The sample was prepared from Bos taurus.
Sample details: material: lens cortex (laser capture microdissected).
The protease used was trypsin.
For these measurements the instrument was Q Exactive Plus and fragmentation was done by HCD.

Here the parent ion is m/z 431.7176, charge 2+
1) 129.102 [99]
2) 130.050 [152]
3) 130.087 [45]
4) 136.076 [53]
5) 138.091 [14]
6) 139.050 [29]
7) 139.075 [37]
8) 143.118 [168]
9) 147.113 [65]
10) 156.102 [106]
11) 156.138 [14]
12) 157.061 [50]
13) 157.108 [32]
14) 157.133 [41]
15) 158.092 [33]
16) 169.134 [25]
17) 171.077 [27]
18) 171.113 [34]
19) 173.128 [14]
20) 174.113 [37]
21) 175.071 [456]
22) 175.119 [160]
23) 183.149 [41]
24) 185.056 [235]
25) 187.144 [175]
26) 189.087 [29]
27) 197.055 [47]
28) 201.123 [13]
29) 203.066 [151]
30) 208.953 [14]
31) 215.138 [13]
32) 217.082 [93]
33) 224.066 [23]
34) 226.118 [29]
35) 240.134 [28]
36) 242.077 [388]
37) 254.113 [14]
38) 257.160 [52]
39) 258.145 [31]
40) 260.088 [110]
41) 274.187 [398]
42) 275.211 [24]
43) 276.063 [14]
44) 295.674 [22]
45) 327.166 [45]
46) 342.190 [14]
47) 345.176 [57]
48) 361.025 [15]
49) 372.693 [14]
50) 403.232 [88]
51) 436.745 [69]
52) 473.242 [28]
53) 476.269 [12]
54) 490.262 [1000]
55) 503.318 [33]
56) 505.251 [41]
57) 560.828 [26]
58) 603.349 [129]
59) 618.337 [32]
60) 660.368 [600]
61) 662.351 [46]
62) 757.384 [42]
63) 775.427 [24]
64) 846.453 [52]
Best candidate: DSGISEVR
Match probability: 99%
Formula: C34H59N11O15
Calculated monoisotopic mass: 861.4192 Da
Bonds covered: 6 of 7
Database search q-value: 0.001
Source protein: Alpha-crystallin A chain (CRYAA, P02470)
Protein's organism: Bos taurus
Stretches of unproven order: D1-S2
Interpreted peaks:
m/z 490.262: y4
m/z 660.368: y6
m/z 175.071: a2
m/z 274.187: y2
m/z 242.077: b3-H2O
m/z 185.056: b2-H2O
m/z 143.118: internal GI-CO
m/z 175.119: y1
m/z 203.066: b2
m/z 603.349: y5
m/z 260.088: b3
m/z 217.082: internal SE
m/z 403.232: y3
m/z 345.176: internal SGIS
m/z 257.160: y2-NH3
m/z 171.113: internal GI
m/z 158.092: y1-NH3
m/z 157.108: y1-H2O
m/z 258.145: internal SGI
m/z 189.087: internal SE-CO
m/z 240.134: internal SGI-H2O
m/z 173.128: internal IS-CO
m/z 201.123: internal IS